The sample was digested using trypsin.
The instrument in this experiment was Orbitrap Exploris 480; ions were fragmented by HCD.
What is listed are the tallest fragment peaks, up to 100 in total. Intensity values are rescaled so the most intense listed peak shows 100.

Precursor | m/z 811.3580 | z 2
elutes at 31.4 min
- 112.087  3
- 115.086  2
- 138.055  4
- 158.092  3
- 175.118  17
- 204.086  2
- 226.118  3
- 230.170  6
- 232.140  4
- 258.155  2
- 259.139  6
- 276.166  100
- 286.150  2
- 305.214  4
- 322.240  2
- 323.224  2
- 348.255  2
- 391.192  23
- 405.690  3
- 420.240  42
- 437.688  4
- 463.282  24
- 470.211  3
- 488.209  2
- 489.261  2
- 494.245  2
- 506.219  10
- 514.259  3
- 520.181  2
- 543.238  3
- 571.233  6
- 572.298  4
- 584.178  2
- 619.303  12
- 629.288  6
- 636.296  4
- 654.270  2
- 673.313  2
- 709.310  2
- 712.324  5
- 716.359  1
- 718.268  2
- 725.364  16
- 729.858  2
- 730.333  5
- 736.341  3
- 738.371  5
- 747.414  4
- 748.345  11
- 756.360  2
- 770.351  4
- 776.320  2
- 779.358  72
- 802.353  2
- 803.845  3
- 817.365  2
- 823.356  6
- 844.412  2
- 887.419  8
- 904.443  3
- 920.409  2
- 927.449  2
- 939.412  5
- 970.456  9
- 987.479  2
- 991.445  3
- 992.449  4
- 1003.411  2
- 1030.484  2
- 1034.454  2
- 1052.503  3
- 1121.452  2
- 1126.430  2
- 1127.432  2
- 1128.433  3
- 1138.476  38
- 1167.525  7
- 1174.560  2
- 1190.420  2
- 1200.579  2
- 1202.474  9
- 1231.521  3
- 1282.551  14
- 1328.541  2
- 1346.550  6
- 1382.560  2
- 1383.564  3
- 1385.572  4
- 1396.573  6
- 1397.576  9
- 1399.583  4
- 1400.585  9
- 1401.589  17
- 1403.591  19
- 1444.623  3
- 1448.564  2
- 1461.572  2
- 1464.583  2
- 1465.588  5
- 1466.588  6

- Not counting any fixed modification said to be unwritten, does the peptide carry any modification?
  Yes, it is modified: a TMTpro tag on the N-terminus, trioxidation on C2 and oxidation on M3.

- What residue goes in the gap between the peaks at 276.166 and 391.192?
  The gap comes to 115.026. The residue that fits is aspartate (D), residue mass 115.027.

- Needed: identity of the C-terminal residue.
  Arginine, R.

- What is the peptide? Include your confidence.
  [TMTpro]-DC[Trioxidation]M[Oxidation]RELDDTR (90%)

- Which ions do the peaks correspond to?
  175.12: y1 +R, 276.17: y2 +T, 391.19: y3 +D, 506.22: y4 +D, 619.30: y5 +L, 748.35: y6 +E, 904.44: y7 +R, 1202.47: y9 +C[Trioxidation]M[Oxidation], 420.24: b1 +[TMTpro]-D, 571.23: b2 +C[Trioxidation], 718.27: b3 +M[Oxidation], 1003.41: b5 +RE, 1231.52: b7 +LD, 1346.55: b8 +D, 158.09: y1-17, 258.16: y2-18, 259.14: y2-17, 488.21: y4-18, 730.33: y6-18, 887.42: y7-17, 987.48: y8-64, 1034.45: y8-17, 1138.48: y9-64, 654.27: b3-64, 939.41: b5-64, 1052.50: b6-64, 1167.53: b7-64, 1282.55: b8-64, 1328.54: b8-18, 543.24: a2, 779.36: prec-64^2+, 802.35: prec-18^2+, 514.26: internal-RELD, 584.18: internal-C[Trioxidation]M[Oxidation]RE, 112.09: immonium R-17, 305.21: tag ion

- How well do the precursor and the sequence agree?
  Expected m/z 811.3595; deviation -1.8 ppm.

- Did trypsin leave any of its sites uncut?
  1 found, after R4.

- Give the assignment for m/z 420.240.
  The peak at m/z 420.240 is the ion b1, which here means the first residue (D), charge 1+.

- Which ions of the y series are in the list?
  y1, y2, y3, y4, y5, y6, y7 and y9.